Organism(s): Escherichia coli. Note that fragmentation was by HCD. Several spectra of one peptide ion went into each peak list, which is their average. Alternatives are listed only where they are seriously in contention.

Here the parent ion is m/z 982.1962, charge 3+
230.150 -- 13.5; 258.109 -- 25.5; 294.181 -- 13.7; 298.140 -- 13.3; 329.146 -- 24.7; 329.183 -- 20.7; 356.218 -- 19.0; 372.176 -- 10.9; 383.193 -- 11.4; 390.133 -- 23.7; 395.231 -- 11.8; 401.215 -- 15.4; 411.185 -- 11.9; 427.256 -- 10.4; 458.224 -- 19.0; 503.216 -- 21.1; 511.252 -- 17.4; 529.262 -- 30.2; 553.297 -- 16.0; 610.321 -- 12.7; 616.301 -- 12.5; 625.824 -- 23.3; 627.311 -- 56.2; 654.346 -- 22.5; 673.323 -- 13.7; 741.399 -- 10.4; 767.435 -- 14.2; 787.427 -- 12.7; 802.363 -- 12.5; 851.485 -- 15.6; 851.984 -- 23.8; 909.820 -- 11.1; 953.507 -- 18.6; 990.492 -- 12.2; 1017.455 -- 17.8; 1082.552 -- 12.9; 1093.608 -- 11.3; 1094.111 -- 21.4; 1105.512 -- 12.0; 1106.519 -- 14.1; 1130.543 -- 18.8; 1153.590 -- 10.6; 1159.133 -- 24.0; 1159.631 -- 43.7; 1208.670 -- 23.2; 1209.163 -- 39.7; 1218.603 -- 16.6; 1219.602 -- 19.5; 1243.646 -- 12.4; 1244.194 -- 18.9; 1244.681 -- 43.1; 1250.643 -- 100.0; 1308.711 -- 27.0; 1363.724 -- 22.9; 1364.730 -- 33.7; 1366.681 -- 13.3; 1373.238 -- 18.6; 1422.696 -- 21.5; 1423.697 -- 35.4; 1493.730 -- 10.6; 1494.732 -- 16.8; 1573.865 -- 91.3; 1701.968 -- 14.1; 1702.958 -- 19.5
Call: SLQEAVMEEIIKPILPAEWLTSATKF [near certain]
Molecular formula: C136H218N30O40S; Residues the ladder does not order: S1-Q3, P13-I14, S22-A23, K25-F26
Identified fragments: 230.150 (internal-TK), 258.109 (internal-QE), 294.181 (y2), 298.140 (internal-PAE), 329.146 (internal-QEA), 329.183 (b3), 356.218 (internal-EII), 372.176 (internal-EEI), 390.133 (internal-MEE), 395.231 (y3), 401.215 (internal-WLT), 458.224 (b4), 503.216 (internal-MEEI), 511.252 (b5-H2O), 529.262 (b5), 553.297 (y5), 610.321 (b6-H2O), 625.824 (y11²⁺), 654.346 (y6), 767.435 (y7), 787.427 (y14²⁺), 851.485 (y15²⁺), 851.984 (y15²⁺ iso1), 953.507 (y8), 1017.455 (b9), 1082.552 (y9), 1093.608 (y19²⁺), 1094.111 (y19²⁺ iso1), 1130.543 (b10), 1153.590 (y10), 1159.133 (y20²⁺), 1159.631 (y20²⁺ iso1), 1208.670 (y21²⁺), 1209.163 (y21²⁺ iso1), 1244.194 (y22²⁺), 1244.681 (y22²⁺ iso1), 1250.643 (y11), 1308.711 (y23²⁺), 1363.724 (y12), 1364.730 (y12 iso1), 1573.865 (y14), 1701.968 (y15), 1702.958 (y15 iso1)